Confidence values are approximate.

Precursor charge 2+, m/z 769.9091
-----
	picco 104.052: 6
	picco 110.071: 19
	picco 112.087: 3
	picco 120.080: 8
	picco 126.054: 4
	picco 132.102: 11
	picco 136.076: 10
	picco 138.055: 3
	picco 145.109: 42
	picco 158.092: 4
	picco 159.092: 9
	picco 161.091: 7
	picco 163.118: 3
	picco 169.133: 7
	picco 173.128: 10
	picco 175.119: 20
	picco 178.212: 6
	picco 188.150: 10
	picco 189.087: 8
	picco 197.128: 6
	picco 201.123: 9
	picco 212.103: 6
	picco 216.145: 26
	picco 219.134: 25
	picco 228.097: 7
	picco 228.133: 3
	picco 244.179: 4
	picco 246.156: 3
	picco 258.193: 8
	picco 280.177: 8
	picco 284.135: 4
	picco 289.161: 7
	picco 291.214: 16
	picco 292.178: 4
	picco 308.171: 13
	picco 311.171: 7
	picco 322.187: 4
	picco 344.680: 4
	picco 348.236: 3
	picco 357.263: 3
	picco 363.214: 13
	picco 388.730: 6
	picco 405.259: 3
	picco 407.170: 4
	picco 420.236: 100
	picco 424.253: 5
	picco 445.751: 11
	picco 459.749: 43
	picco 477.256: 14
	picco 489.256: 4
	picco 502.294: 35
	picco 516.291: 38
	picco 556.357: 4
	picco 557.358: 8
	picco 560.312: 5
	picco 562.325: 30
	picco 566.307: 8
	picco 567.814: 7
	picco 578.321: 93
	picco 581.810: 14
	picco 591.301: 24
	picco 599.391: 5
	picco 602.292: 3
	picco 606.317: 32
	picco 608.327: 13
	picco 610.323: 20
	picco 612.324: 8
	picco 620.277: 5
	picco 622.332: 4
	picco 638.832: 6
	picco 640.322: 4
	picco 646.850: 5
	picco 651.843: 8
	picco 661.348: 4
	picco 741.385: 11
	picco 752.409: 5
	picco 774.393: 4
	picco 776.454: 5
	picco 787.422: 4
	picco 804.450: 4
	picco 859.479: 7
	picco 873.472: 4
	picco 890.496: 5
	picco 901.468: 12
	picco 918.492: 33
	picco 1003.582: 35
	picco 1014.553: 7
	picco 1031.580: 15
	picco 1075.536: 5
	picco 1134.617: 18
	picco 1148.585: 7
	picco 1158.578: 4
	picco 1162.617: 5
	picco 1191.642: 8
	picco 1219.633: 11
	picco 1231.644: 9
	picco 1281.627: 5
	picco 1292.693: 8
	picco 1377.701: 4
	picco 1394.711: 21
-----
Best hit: (+144.10)-YSGRPVNLMGTSL (confidence 99%)
Elemental formula: C64[13C]3H111N18[15N]O20S | Calculated monoisotopic mass: 1537.8044 Da | Precursor mass error: -0.5 ppm | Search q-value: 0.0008 | Neutral mass: 1537.804 Da | Stretches of unproven order: S2-R4, P5-V6
Ion assignments: 459.749: b7^2+; 145.109: intact tag; 516.291: b8^2+; 1003.582: a8; 918.492: b7; 219.134: y2; 591.301: b4-NH3; 610.323: b10^2+; 1134.617: a9; 1031.580: b8; 581.810: b9^2+; 308.171: b1; 608.327: b4; 901.468: b7-NH3; 1219.633: b10; 132.102: y1; 136.076: immonium Y; 1231.644: y12; 201.123: y2-H2O; 651.843: b11-H2O^2+; 1191.642: a10; 280.177: a1; 1014.553: b8-NH3; 311.171: int PVN; 104.052: immonium M; 424.253: int PVNL; 776.454: a6; 890.496: a7; 1162.617: b9; 787.422: b6-NH3; 804.450: b6; 112.087: immonium R-NH3

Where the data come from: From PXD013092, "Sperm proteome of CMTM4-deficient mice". Sample source (organism): Mus musculus. Digestion was done with trypsin. Analysis was carried out on Q Exactive.